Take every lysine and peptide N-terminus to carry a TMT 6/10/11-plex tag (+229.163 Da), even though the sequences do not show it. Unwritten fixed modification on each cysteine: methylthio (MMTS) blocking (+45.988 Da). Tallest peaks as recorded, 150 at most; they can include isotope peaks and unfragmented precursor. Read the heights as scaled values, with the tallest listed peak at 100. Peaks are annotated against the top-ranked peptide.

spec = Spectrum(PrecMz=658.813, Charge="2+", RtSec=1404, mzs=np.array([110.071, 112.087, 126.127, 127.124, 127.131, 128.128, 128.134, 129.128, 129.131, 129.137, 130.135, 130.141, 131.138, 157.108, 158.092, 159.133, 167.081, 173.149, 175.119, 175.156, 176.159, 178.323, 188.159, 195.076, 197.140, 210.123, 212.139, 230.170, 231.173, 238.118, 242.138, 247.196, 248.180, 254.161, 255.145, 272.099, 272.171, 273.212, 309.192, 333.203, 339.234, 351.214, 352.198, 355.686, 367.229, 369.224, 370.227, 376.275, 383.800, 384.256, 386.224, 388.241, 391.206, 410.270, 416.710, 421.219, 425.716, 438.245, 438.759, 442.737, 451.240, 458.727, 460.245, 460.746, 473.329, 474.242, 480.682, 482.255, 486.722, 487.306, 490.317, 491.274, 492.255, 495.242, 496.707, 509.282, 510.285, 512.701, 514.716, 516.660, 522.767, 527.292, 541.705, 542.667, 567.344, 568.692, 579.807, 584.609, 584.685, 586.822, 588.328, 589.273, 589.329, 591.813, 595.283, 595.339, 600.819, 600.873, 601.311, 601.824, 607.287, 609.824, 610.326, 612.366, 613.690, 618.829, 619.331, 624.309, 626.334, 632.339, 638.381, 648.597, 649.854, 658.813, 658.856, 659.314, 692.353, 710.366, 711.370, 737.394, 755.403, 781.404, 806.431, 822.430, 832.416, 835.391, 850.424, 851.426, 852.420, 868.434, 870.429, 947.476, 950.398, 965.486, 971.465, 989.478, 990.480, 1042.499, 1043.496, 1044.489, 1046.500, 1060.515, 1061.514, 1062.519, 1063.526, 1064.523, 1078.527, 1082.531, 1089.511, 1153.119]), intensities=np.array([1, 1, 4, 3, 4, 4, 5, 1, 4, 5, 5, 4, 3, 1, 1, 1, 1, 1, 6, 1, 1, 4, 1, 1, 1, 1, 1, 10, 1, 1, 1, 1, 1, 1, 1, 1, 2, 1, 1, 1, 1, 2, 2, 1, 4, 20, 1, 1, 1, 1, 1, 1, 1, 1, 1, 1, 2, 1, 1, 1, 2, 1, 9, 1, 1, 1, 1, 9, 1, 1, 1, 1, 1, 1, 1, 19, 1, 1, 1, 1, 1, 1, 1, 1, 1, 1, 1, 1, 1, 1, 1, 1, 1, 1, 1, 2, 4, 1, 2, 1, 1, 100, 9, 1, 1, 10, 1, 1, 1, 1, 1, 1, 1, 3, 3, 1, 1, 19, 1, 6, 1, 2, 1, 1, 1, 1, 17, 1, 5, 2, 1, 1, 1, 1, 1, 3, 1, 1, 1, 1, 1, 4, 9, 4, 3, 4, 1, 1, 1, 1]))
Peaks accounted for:
175.12 → y1 +R
272.17 → y2 +P
369.22 → y3 +P
950.40 → y8
367.23 → b1 +H
482.26 → b2 +D
595.34 → b3 +L
710.37 → b4 +D
355.69 → b4²⁺
781.40 → b5 +A
391.21 → b5²⁺
157.11 → y1-H2O
158.09 → y1-NH3
254.16 → y2-H2O
255.15 → y2-NH3
351.21 → y3-H2O
352.20 → y3-NH3
438.25 → y4-H3PO4
509.28 → y5-H3PO4
624.31 → y6-H3PO4
737.39 → y7-H3PO4
852.42 → y8-H3PO4
692.35 → b4-H2O
850.42 → b6-H3PO4
425.72 → b6-H3PO4²⁺
947.48 → b7-H3PO4
474.24 → b7-H3PO4²⁺
522.77 → b8-H3PO4²⁺
339.23 → a1
567.34 → a3
609.82 → parent-H3PO4²⁺
658.81 → parent²⁺
110.07 → imm(H)
112.09 → imm(R-NH3)
230.17 → tag ion
126.13 → reporter ion
127.12 → reporter ion
127.13 → reporter ion
128.13 → reporter ion
128.13 → reporter ion
129.13 → reporter ion
129.13 → reporter ion
129.14 → reporter ion
130.14 → reporter ion
130.14 → reporter ion
131.14 → reporter ion
231.17 → tag ion+i
370.23 → y3+i
510.29 → y5-H3PO4+i
610.33 → parent-H3PO4²⁺+i
659.31 → parent²⁺+i
711.37 → b4+i
851.43 → b6-H3PO4+i
Best candidate: HDLDAS(ph)PPR
Confidence in the match: confident, 99%
Modifications: phosphorylation on S6
Calculated mass: 1315.6125 Da
Bonds covered: 8 of 8
Observed mass: 1315.611 Da
Order not shown by the fragments: none

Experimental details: Taxon: Mus musculus. Sample conditions: strain: C57BL/6J; material: quadriceps muscle; extract: TiO2 phosphopeptide enrichment (acetyl-lysine flow-through); sex: female; mixed groups: young, aged, aged + Corylin, pooled reference. Proteins were digested with trypsin. Spectrometer: Orbitrap Fusion Lumos.